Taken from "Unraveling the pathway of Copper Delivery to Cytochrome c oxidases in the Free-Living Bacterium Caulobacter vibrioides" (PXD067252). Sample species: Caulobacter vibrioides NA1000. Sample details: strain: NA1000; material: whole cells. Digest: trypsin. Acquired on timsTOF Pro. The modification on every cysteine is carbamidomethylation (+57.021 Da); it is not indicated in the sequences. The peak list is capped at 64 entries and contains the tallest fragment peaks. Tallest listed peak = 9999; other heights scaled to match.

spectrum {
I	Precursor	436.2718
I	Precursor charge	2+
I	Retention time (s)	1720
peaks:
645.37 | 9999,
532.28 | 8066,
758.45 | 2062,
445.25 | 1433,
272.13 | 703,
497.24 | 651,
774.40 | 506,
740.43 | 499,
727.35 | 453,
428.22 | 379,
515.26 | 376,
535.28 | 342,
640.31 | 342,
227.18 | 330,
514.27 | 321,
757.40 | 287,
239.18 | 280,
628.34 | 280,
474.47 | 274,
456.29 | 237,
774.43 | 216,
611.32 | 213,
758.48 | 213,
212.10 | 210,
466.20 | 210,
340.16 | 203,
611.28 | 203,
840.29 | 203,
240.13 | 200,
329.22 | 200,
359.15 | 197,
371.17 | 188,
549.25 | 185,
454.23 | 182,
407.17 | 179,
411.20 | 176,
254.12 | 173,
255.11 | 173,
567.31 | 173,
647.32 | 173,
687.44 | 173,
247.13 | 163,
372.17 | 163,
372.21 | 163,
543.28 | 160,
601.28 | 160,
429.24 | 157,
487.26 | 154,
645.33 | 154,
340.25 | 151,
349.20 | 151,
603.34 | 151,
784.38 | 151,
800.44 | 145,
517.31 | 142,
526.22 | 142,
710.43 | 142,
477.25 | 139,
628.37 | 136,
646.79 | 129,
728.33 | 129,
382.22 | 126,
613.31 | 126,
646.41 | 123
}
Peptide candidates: {"LLISGVNR": 0.99}
Theoretical neutral mass: 870.5287 Da | Share of listed intensity explained: 66% | Bond coverage: 4 of 7 | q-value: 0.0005 | Measured neutral mass: 870.529 Da | Stretches of unproven order: G5-R8
Identified fragments: b_2 at 227.18, y_4-NH3 at 428.22, y_4 at 445.25, y_5-H2O at 514.27, y_5-NH3 at 515.26, y_5 at 532.28, y_6-NH3 at 628.34, y_6 at 645.37, y_7 at 758.45